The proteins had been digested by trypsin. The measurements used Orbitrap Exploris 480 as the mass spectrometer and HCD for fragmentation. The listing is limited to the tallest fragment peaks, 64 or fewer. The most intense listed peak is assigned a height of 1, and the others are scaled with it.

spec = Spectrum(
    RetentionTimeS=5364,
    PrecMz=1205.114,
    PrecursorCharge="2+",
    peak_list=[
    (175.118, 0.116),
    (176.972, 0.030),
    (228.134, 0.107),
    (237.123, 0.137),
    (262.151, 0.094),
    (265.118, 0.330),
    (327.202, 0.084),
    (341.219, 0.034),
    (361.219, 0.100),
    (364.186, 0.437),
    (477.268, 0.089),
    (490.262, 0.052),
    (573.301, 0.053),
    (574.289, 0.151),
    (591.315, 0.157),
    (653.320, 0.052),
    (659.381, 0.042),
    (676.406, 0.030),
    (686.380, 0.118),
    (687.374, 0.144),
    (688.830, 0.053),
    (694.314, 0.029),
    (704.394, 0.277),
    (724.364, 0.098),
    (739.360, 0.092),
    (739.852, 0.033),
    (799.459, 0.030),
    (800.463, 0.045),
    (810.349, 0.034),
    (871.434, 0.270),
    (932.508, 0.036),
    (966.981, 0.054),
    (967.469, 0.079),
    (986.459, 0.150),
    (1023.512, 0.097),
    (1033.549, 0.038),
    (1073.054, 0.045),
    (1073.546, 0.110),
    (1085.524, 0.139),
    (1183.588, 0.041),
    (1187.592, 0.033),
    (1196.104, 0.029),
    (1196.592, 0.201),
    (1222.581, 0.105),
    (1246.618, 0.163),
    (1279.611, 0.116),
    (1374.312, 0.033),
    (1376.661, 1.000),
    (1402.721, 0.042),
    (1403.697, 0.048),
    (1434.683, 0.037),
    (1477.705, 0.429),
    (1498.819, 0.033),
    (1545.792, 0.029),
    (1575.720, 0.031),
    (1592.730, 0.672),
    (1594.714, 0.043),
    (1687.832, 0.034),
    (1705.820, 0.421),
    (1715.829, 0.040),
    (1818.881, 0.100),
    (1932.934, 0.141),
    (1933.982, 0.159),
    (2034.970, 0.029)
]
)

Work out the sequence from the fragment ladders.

The precursor's neutral mass is 2408.213 Da, given m/z 1205.114 and charge 2+.

y series (read from the C-terminus; start 19.018, water plus a proton):
y1 175.118: +156.100 = R
y2 262.151: +87.033 = S
y3 361.219: +99.068 = V
y4 490.262: +129.043 = E
y5 653.320: +163.058 = Y
y6 724.364: +71.044 = A
y7 871.434: +147.070 = F
y8 986.459: +115.025 = D
y9 1085.524: +99.065 = V
y10 1222.581: +137.057 = H
y11 1279.611: +57.030 = G
y12 1376.661: +97.050 = P
y13 1477.705: +101.044 = T
y14 1592.730: +115.025 = D
y15 1705.820: +113.090 = L/I
y17 1932.934: +227.114 = a gap that fits L/I + N, or Q + V (order open)
Remaining mass between the last y ion and MH+: 476.29 = an open gap

The b ladder begins at 1.007 (a proton) and is read from the N-terminus:
b2 265.118: +264.111 = a gap that fits T + Y (order open)
b3 364.186: +99.068 = V
b4 477.268: +113.082 = L/I
b5 591.315: +114.047 = N
b6 704.394: +113.079 = L/I
b8 932.508: +228.114 = a gap that fits D + L/I, or E + V (order open)
b9 1033.549: +101.041 = T

These singly charged ions give only part of the sequence: <gap 264.111>VLNLLDTPGHVDFAYEVSR. Any L could be I.

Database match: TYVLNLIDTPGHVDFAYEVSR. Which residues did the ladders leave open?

TY weighs 264.111, for the gap of 264.111.
Calculated mass 2408.201 Da; observed 2408.213 Da.

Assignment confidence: good
Peaks accounted for:
y1	175.118
y2	262.151
y3	361.219
y4	490.262
y5	653.320
y6	724.364
y7	871.434
y8	986.459
y9	1085.524
y10	1222.581
y11	1279.611
y12	1376.661
y12^2	688.830
y13	1477.705
y13^2	739.360
y14	1592.730
y15	1705.820
y16	1818.881
y17	1932.934
y17^2	966.981
y18^2	1023.512
y19^2	1073.054
b2	265.118
b3	364.186
b4	477.268
b5	591.315
b6	704.394
b8	932.508
b9	1033.549
y14-NH3	1575.720
y15-H2O	1687.832
b5-H2O	573.301
b5-NH3	574.289
b6-H2O	686.380
b6-NH3	687.374
b7-H2O	799.459
b7-NH3	800.463
a2	237.123
a6	676.406
parent-H2O^2	1196.104
parent-NH3^2	1196.592
int LN	228.134
int VLN	327.202
int LNL	341.219
y19^2 isotope	1073.546